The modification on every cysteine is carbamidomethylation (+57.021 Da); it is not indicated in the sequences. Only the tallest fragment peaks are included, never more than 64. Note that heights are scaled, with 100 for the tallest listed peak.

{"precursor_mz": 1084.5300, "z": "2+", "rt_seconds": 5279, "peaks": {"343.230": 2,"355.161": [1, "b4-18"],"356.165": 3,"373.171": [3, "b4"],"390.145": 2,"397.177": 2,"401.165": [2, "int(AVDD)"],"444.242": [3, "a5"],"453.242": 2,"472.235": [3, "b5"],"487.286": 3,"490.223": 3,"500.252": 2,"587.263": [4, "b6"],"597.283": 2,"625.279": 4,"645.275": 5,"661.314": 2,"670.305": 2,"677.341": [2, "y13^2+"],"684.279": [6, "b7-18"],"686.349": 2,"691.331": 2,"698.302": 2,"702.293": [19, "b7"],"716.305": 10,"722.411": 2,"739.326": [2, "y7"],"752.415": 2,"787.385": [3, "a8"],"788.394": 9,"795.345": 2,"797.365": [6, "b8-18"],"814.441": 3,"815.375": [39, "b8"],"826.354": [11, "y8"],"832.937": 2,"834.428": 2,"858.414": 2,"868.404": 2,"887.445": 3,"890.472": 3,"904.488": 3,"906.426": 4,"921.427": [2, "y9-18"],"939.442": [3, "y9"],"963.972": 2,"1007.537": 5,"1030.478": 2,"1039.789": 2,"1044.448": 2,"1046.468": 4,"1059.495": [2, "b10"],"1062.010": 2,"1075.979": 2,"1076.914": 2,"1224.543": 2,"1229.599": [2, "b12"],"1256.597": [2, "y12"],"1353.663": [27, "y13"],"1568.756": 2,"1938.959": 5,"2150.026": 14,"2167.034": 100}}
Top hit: TAEAVDDIPFGIISDDAGFSK
Confidence: 99%
Error: +6.2 ppm
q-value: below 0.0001
Order not shown by the fragments: T1-A4, G11-I12, D15-K21

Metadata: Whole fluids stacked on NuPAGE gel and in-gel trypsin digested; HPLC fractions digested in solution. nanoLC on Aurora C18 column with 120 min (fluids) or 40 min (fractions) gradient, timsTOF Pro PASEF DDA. The protease used was trypsin. Source instrument: timsTOF Pro.